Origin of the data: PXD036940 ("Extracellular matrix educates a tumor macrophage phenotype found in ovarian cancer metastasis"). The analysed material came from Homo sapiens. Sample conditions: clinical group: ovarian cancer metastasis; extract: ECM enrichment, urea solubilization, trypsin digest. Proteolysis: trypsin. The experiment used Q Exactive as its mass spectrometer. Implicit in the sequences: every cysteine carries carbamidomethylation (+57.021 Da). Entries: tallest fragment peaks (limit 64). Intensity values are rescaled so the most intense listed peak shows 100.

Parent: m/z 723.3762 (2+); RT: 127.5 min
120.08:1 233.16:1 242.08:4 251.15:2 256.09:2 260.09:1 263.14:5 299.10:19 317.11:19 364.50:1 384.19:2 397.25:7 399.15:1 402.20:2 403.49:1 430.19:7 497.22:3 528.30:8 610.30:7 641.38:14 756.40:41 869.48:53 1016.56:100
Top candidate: (carb)-DTGIFLDLMHLK (85%)
Mods: carbamylation on the N-terminus; Molecular formula: C65H104N16O19S; Matched intensity: 92%; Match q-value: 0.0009; Protein match: X-ray repair cross-complementing protein 6 (XRCC6, P12956); Species: Homo sapiens; Stretches of unproven order: D1-T2, H10-K12
Annotation:
1016.56	y8
869.48	y7
756.40	y6
299.10	b3-H2O
317.11	b3
641.38	y5
528.30	y4
397.25	y3
430.19	b4
242.08	b2-H2O
251.15	internal HL
402.20	a4
120.08	Imm-F
260.09	b2